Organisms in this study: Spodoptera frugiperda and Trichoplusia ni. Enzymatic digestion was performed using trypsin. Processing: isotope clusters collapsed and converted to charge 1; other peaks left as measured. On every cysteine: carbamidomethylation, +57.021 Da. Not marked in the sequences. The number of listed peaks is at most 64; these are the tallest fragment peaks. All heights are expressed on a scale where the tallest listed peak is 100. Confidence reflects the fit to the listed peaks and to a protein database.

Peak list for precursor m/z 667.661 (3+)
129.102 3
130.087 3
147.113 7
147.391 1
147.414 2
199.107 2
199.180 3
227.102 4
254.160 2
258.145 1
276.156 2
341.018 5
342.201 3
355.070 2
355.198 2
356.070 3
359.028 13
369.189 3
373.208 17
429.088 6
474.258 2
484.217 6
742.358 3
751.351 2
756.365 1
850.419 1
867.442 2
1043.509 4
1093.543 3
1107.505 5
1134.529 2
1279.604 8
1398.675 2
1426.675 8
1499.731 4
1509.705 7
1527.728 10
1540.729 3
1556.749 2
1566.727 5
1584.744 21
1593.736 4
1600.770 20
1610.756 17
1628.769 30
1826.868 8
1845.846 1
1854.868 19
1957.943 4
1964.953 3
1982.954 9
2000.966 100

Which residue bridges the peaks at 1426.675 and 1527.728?
Delta = 101.053; match: threonine (T) (residue mass 101.048).

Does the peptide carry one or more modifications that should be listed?
Modifications to report: none.

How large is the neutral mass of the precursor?
Computed: 1999.961 Da. Method: (m/z − 1.00728) × 3.

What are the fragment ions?
2000.966 (precursor) | 1628.769 (b14) | 1600.770 (a14) | 1854.868 (b16) | 373.208 (y3) | 1610.756 (b14-H2O) | 1527.728 (b13) | 1826.868 (y16-H2O) | 1279.604 (b11) | 1426.675 (b12) | 1509.705 (b13-H2O) | 147.113 (y1) | 484.217 (b4) | 227.102 (internal PE) | 1499.731 (a13) | 369.189 (b3) | 130.087 (y1-NH3) | 129.102 (y1-H2O) | 1093.543 (b9) | 199.107 (internal TP) | 1134.529 (y10) | 867.442 (b7) | 254.160 (b2) | 276.156 (y2) | 474.258 (y4) | 355.198 (y3-H2O) | 1398.675 (a12) | 850.419 (b7-NH3) | 258.145 (y2-H2O)

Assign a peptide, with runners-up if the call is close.
RPDDNLRPEGEFTTPEK
Reliability: very high, 99%
Runners-up: nothing close

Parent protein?
Titin isoform X2 (LOC118265809, A0A9R0EWM4, Spodoptera frugiperda), residues 1406 to 1422; number of other genes with the same peptide: 2.

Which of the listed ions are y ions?
y1, y2, y3, y4 and y10.

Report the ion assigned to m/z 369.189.
Peak at m/z 369.189, assigned b3: the first 3 residues (RPD), charge 1+.